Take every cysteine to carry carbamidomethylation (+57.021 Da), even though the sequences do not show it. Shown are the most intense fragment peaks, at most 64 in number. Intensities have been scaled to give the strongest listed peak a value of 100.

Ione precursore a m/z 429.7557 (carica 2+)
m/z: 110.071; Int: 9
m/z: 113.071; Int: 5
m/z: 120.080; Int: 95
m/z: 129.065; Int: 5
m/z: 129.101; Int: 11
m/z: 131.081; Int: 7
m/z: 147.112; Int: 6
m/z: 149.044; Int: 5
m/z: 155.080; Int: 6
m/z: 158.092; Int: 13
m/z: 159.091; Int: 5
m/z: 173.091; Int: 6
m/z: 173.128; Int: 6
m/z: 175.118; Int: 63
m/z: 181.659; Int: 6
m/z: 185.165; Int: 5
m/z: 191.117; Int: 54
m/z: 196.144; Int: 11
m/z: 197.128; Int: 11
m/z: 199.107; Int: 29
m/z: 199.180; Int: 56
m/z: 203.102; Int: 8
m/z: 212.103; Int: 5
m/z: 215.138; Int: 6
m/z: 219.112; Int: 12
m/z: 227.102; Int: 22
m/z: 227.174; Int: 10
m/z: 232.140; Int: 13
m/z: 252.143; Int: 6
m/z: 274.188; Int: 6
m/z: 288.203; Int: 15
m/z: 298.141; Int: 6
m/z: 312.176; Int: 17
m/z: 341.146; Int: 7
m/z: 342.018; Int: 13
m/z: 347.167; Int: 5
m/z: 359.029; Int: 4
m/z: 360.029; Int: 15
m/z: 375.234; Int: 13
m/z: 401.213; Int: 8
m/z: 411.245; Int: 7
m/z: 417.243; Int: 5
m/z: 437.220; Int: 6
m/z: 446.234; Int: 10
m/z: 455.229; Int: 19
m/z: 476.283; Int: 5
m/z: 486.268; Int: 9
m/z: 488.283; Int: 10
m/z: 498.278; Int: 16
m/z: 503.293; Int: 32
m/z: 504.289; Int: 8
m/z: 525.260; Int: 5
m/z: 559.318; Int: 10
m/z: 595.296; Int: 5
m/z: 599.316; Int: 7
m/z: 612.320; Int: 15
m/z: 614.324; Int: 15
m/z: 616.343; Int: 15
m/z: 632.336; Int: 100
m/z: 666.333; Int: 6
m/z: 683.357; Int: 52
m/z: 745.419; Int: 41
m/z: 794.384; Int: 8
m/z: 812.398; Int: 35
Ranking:
1) LLEQTVR: confident, 99%
PTMs: none
Calculated mass: 857.4971 Da
Matched intensity: 34%
Interpreted peaks: 158.092 [y1-NH3]; 175.118 [y1]; 199.180 [a2]; 227.174 [b2]; 274.188 [y2]; 375.234 [y3]; 486.268 [y4-NH3]; 503.293 [y4]; 614.324 [y5-H2O]; 632.336 [y5]; 745.419 [y6]
Probably co-isolated: AFGTPEANSVHR, charge 3, m/z 429.21; its peaks: 219.112 [b2]; 312.176 [y2]; 411.245 [y3]; 498.278 [y4]; 612.320 [y5]; 683.357 [y6]; 812.398 [y7]

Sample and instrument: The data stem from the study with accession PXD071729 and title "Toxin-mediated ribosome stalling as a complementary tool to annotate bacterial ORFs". Material from Mycobacterium tuberculosis H37Rv was analysed. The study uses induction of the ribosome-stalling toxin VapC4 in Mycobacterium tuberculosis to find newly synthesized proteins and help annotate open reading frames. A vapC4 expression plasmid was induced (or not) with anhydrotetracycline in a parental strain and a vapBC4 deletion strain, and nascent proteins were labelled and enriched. Protease: trypsin. The instrument was Orbitrap Eclipse.